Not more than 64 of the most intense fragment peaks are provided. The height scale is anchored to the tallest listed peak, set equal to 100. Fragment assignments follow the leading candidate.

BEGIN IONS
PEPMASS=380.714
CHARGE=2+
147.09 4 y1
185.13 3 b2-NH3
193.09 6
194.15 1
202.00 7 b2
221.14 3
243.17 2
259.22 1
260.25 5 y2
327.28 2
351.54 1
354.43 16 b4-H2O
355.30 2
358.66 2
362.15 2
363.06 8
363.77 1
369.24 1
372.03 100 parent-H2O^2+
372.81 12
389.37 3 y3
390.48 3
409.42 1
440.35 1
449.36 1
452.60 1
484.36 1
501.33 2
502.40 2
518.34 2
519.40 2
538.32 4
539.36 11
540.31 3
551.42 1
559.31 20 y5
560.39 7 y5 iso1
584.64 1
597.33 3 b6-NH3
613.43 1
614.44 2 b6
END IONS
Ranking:
1. SNGLELK (prob. 99%)
Elemental formula: C32H57N9O12; Matched intensity: 67%; Protein: AprB (aprB, A8JZM2); Position in protein: 133-139; Neutral mass: 759.413 Da; Order not shown by the fragments: S1-N2, G3-L4

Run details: The study covers Bathymodiolus thermophilus and Bathymodiolus azoricus. Recorded for this sample: material: gill tissue. For digestion, trypsin was used. Fragment tolerance: 0.5 m/z.